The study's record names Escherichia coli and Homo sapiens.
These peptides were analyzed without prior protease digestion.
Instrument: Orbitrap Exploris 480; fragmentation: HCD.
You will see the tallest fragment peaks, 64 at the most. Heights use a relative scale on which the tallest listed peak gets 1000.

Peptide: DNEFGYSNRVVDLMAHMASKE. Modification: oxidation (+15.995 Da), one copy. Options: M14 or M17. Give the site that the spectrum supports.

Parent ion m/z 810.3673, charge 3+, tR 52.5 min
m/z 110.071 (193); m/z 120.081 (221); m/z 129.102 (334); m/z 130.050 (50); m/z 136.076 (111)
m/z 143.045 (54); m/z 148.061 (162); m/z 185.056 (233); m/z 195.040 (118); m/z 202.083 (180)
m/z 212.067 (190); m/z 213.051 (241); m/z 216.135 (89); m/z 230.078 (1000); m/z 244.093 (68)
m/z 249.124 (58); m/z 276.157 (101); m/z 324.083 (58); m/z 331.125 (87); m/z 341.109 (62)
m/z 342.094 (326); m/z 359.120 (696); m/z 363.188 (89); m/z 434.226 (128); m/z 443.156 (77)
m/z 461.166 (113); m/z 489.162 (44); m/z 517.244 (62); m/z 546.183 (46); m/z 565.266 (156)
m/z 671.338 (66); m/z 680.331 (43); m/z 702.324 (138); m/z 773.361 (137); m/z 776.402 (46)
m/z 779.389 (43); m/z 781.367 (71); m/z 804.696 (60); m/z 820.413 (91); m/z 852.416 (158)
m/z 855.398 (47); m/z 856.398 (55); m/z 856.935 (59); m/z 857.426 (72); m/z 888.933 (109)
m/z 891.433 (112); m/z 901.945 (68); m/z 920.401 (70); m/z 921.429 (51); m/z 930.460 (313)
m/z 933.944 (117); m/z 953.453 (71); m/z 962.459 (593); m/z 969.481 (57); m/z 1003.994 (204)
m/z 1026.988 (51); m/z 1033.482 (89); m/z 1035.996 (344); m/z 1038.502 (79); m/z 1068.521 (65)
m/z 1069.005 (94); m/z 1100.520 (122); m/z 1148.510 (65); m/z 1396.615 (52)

The ion evidence from y5 at 565.266, y6 at 702.324 and y7 at 773.361 matches a modified M14 and not a modification on M17. The modification is located at M14, i.e. DNEFGYSNRVVDLM(+15.99)AHMASKE.

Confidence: 99%
Fragment matches:
  148.061 y1
  276.157 y2
  363.188 y3
  434.226 y4
  565.266 y5
  702.324 y6
  773.361 y7
  920.401 y8
  1033.482 y9
  517.244 y9++
  1148.510 y10
  852.416 y15++
  933.944 y16++
  962.459 y17++
  1035.996 y18++
  1100.520 y19++
  230.078 b2
  359.120 b3
  1396.615 b12
  130.050 y1-H2O
  856.398 y8-CH4SO
  969.481 y9-CH4SO
  820.413 y15-CH4SO++
  901.945 y16-CH4SO++
  930.460 y17-CH4SO++
  953.453 y17-H2O++
  1003.994 y18-CH4SO++
  1026.988 y18-H2O++
  1068.521 y19-CH4SO++
  212.067 b2-H2O
  213.051 b2-NH3
  341.109 b3-H2O
  342.094 b3-NH3
  489.162 b4-NH3
  546.183 b5-NH3
  202.083 a2
  331.125 a3
  804.696 prec-NH3+++
  216.135 internal SK
  244.093 internal NE
  110.071 immonium H
  120.081 immonium F
  136.076 immonium Y